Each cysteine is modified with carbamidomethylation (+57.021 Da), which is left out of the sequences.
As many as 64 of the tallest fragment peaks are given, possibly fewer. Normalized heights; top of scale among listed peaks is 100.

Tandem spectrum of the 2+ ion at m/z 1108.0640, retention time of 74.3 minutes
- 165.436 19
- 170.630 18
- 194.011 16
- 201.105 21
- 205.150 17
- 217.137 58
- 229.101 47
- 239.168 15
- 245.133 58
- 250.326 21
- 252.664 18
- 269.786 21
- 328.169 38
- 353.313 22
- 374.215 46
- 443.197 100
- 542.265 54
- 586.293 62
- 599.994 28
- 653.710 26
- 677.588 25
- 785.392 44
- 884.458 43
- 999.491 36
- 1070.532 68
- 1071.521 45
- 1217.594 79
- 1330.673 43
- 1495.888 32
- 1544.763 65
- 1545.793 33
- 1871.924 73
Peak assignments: y3 +QAR = 374.215 | y5 +PD = 586.293 | y7 +AQ = 785.392 | y8 +V = 884.458 | y9 +D = 999.491 | y10 +A = 1070.532 | y11 +F = 1217.594 | y12 +I = 1330.673 | y14 +DV = 1544.763 | y17 +PMV = 1871.924 | b2 +MI = 245.133 | a2 = 217.137 | internal PM-CO = 201.105 | internal PM = 229.101 | internal VPM = 328.169 | internal PMVD = 443.197 | internal PMVDV = 542.265
Possible identities:
1. MIVPMVDVIFADVAQPDQAR, 99%
PTMs: none
Theoretical neutral mass: 2214.1177 Da
Matched intensity: 72%
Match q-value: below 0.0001
Protein match: rRNA 2'-O-methyltransferase fibrillarin (FUG_LOCUS512013, A0A2H3HP16)
Position in protein: 231-250
Protein's organism: Gibberella zeae
Order not shown by the fragments: M1-I2, P4-V6, D7-V8, A14-Q15, P16-D17, Q18-R20

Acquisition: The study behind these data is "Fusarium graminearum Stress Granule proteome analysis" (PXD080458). Species: Fusarium graminearum. Recorded for this sample: extract: stress granule-enriched fraction. Protease: trypsin. MS instrument: Q Exactive.